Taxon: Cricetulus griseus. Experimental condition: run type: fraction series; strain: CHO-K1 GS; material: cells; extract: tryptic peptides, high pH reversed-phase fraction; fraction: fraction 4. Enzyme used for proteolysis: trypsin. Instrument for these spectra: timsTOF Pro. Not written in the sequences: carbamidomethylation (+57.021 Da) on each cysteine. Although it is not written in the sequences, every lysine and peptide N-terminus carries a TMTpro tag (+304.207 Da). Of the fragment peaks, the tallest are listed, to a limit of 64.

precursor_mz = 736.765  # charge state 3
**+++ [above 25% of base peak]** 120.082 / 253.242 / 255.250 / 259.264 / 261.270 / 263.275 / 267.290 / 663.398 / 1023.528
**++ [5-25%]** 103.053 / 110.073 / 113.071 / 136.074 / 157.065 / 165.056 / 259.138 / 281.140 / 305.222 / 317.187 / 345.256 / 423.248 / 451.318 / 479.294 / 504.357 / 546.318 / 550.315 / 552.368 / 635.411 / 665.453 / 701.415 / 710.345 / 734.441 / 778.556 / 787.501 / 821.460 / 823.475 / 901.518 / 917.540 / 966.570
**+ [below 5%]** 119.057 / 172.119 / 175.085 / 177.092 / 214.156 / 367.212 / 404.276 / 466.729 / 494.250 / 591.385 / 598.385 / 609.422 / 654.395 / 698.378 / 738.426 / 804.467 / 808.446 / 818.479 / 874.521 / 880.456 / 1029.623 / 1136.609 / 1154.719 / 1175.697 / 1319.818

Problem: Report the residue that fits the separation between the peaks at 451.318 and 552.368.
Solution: Peak-to-peak difference 101.050; matches threonine (T), residue mass 101.048.

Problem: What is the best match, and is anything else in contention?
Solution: {"ASSLASSDIFFLITK": "very high"}

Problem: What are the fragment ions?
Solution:
imm. F: 120.08
b8: 1023.53
b4: 663.40
y3: 665.45
b5: 734.44
y2: 552.37
y1: 451.32
b6: 821.46
b3: 550.32
b9: 1136.61

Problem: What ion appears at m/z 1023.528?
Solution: Assignment for m/z 1023.528: b8, i.e. the first 8 residues (ASSLASSD), charge 1+.

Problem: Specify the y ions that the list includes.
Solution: y1, y2 and y3.

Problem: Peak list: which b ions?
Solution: b3, b4, b5, b6, b8 and b9.

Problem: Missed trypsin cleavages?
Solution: No missed cleavages.